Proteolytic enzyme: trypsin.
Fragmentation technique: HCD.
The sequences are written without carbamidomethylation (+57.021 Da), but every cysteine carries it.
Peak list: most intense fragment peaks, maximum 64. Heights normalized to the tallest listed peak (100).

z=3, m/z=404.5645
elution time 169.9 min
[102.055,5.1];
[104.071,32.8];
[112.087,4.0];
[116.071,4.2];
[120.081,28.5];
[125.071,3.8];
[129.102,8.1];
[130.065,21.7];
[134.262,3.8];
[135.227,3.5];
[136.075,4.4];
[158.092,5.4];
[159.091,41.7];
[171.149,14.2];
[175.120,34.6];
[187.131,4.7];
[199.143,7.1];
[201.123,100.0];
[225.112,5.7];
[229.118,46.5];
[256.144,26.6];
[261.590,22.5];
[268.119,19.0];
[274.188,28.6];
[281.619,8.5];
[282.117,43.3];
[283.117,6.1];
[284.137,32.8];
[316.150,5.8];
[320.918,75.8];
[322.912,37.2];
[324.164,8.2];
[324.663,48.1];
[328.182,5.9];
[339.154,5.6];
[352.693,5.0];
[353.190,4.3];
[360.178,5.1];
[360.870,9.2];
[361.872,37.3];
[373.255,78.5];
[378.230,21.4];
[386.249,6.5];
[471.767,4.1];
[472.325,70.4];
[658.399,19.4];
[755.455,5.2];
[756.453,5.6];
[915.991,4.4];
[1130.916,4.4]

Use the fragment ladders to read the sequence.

Neutral precursor mass: 1210.672 Da, from m/z 404.5645 at charge 3+.

Beginning at water plus a proton (19.018), read the y ions from the C-terminus:
y1 175.120: +156.102 = R
y2 274.188: +99.068 = V
y3 373.255: +99.067 = V
y4 472.325: +99.070 = V
y5 658.399: +186.074 = W
y6 755.455: +97.056 = P
Taking the last y ion from MH+ leaves 456.22 = an open gap

b ions, from the N-terminus, starting at a proton (1.007):
b2 229.118: +228.111 = tentatively D + L/I, or E + V, or M + P, order unknown
b3 328.182: +99.064 = V

Across the two ladders, b 328.182 to the complement of y 755.455: 129.05 = E

Partial sequence: (228.111 Da)VEPWVVVR.

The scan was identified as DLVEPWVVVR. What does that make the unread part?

- DL: calculated 228.111, observed 228.111
Calculated mass 1210.671 Da; observed 1210.672 Da.

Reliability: 99%
Peak labels:
y1 175.12
y2 274.19
y3 373.26
y3^2 187.13
y4 472.33
y5 658.40
y6 755.46
y6^2 378.23
b2 229.12
b3 328.18
y1-NH3 158.09
a2 201.12
internal-VV-CO 171.15
internal-VV 199.14
internal-PW-CO 256.14
internal-PW 284.14
Imm-E 102.06
Imm-R-NH3 112.09
Imm-W 159.09